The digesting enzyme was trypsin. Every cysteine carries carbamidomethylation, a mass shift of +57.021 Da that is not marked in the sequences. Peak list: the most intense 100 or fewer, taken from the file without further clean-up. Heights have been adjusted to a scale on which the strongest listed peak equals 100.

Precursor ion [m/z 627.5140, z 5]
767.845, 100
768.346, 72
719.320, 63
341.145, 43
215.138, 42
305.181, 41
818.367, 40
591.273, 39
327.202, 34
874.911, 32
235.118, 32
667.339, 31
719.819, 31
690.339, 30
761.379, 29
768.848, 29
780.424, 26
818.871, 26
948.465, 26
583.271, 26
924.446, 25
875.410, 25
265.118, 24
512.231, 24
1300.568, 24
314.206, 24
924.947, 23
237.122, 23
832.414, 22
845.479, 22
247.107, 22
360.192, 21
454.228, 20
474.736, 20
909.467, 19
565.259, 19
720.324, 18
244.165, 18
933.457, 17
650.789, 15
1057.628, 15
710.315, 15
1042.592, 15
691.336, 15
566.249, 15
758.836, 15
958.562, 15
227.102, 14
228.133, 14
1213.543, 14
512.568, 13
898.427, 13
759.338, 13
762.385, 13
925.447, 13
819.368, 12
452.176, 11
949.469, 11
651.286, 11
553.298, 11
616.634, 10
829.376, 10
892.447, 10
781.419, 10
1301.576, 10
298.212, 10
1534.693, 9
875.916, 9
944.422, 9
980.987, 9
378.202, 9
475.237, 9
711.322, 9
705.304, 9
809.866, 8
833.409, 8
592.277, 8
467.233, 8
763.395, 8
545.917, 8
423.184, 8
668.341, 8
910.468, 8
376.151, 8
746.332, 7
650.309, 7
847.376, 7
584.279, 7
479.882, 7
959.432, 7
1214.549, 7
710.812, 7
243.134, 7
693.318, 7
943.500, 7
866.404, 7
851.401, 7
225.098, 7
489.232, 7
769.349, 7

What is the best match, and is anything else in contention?
VVQPENLEYTIVITPHSGEEHAVGNDTGK (firm, 99%)

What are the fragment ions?
305.181 y3; 591.273 y6; 690.339 y7; 761.379 y8; 898.427 y9; 1213.543 y12; 1300.568 y13; 650.789 y13(2+); 719.320 y14(2+); 479.882 y14(3+); 1534.693 y15; 767.845 y15(2+); 512.231 y15(3+); 818.367 y16(2+); 545.917 y16(3+); 874.911 y17(2+); 924.446 y18(2+); 616.634 y18(3+); 980.987 y19(2+); 327.202 b3; 553.298 b5; 667.339 b6; 780.424 b7; 909.467 b8; 710.315 y14-H2O(2+); 758.836 y15-H2O(2+); 650.309 b6-NH3; 892.447 b8-NH3; 215.138 internal-TI; 225.098 internal-HS; 227.102 internal-PE; 228.133 internal-VQ; 235.118 internal-PH; 237.122 internal-YT-CO; 243.134 internal-LE; 247.107 internal-YT-H2O; 265.118 internal-YT; 314.206 internal-TIV; 341.145 internal-PEN; 360.192 internal-YTI-H2O; 378.202 internal-YTI; 454.228 internal-VQPE; 583.271 internal-PENLE; 746.332 internal-PENLEY; 512.568 y15(3+) 13C; 584.279 internal-PENLE 13C; 592.277 y6 13C; 651.286 y13(2+) 13C; 668.341 b6 13C; 691.336 y7 13C; 710.812 y14-H2O(2+) 13C; 719.819 y14(2+) 13C; 720.324 y14(2+) 13C2; 759.338 y15-H2O(2+) 13C; 762.385 y8 13C; 763.395 y8 13C2; 768.346 y15(2+) 13C; 768.848 y15(2+) 13C2; 769.349 y15(2+) 13C3; 818.871 y16(2+) 13C; 819.368 y16(2+) 13C2; 875.410 y17(2+) 13C; 875.916 y17(2+) 13C2; 910.468 b8 13C; 924.947 y18(2+) 13C; 925.447 y18(2+) 13C2; 1214.549 y12 13C; 1301.576 y13 13C

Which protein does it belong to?
Genome polyprotein (A0A291PZW2, Dengue virus), residues 409 to 437 (not unique: other genes encoding it, 45).

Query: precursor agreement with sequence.
m/z (calc) = 627.5146; error = -0.9 ppm.

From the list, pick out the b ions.
b3, b5, b6, b7 and b8.

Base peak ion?
The peak at m/z 767.845 is assigned to y15(2+), which represents the last 15 residues (PHSGEEHAVGNDTGK), charge 2+.